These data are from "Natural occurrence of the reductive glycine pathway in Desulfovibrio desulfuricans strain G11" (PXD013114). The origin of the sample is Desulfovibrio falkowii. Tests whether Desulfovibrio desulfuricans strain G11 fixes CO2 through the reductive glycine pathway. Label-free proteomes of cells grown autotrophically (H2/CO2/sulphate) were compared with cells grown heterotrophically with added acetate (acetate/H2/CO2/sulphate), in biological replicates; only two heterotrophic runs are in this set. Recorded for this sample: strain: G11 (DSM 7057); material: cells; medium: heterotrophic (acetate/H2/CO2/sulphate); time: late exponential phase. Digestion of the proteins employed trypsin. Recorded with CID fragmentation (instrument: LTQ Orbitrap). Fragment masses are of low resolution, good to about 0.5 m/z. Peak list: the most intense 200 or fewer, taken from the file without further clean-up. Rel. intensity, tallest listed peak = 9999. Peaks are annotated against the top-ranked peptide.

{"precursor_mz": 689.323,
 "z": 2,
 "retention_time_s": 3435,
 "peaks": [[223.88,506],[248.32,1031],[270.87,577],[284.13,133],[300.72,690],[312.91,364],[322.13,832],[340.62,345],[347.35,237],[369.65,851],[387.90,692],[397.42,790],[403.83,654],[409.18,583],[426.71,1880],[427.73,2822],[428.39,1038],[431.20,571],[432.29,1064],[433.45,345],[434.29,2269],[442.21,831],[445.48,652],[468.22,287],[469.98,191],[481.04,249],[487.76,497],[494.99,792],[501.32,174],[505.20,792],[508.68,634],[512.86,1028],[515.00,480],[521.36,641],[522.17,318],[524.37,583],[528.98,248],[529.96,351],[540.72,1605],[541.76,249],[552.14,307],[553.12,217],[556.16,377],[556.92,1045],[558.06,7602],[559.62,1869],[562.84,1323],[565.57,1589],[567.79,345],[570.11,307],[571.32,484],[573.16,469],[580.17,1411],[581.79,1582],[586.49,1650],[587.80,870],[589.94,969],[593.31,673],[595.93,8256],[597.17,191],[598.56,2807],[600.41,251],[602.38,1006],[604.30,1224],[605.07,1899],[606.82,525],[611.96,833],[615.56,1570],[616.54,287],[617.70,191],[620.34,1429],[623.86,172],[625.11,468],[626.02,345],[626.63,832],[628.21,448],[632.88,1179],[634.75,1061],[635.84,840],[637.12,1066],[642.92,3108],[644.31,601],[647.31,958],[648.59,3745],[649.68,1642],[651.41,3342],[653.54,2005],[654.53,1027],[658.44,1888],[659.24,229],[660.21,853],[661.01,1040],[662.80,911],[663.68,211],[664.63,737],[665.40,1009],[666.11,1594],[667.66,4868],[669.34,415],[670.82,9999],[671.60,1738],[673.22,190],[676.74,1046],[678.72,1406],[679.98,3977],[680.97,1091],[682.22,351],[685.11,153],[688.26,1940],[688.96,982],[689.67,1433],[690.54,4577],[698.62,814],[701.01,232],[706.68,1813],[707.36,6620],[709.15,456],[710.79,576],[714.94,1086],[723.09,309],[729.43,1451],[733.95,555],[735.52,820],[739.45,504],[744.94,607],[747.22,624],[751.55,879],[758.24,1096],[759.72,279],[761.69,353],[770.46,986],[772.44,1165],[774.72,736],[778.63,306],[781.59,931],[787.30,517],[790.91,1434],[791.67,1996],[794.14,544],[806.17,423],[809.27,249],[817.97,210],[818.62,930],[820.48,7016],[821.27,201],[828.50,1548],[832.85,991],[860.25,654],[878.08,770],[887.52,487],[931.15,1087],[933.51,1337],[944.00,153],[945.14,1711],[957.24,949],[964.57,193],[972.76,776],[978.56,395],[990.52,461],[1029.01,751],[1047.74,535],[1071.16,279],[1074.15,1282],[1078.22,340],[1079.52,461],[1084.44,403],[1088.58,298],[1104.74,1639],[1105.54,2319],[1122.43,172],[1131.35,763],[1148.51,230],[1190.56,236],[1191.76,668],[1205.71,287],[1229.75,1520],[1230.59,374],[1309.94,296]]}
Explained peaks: 434.29 [y_3]; 602.38 [y_5-H2O]; 620.34 [y_5]; 679.98 [precursor-H2O++]; 707.36 [y_6]; 820.48 [y_7]; 933.51 [y_8]; 990.52 [y_9]
Ranking:
- NDTGGILSADQMR (prob. 0.99)
Matched intensity: 12% | Bonds covered: 6 of 12 | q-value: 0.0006 | Protein match: Phosphoglycerate dehydrogenase (Defa_25000, A0ABQ0EBJ3) | Protein's organism: Desulfovibrio falkowii